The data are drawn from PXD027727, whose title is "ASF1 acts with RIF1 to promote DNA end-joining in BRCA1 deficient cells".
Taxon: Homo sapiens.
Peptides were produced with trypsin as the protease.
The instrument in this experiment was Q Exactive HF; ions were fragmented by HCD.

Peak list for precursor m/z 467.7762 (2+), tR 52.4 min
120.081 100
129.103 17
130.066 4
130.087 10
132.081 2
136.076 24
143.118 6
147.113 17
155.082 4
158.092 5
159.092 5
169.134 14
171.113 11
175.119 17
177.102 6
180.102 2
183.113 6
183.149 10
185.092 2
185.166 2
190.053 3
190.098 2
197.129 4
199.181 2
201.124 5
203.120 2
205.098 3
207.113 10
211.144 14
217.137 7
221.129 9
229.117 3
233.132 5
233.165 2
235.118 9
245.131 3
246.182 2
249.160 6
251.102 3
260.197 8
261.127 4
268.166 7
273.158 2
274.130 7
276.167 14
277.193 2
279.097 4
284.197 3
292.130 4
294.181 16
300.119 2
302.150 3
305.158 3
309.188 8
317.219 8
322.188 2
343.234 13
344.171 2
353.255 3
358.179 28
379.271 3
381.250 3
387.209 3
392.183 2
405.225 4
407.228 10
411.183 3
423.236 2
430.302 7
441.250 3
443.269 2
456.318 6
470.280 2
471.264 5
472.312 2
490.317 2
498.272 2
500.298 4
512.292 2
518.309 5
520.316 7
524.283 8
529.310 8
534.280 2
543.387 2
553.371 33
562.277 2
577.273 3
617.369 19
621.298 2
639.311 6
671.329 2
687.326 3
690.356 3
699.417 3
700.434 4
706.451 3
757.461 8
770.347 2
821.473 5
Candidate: IGFPLM[+15.9949]IK
Confidence: 99%
Next best: none close
Formula: C45H75N9O10S
Monoisotopic mass: 933.5358 Da
Intensity explained: 44%
Backbone bonds with an ion: 6 of 7
Source protein: Acetyl-CoA carboxylase 2 (ACACB, O00763)
Location: 447-454
Taxon: Homo sapiens
Measured neutral mass: 933.538 Da
Stretches of unproven order: I1-G2
Peak assignments:
120.081 Imm-F
553.371 y5-CH4SO
358.179 int PLM[+15.9949]
617.369 y5
147.113 y1
129.103 y1-H2O
343.234 y3-CH4SO
171.113 b2
130.087 y1-NH3
407.228 y3
260.197 y2
757.461 y7-CH4SO
309.188 y5++
520.316 y4
456.318 y4-CH4SO
143.118 a2
471.264 int PLM[+15.9949]I
302.150 int GFP
Looks chimeric with: LDYILGLK, 2+, precursor 467.79. Ions: b2 229.117, y3 317.219, b3 392.183, y4 430.302, y5 543.387, y6 706.451, y7 821.473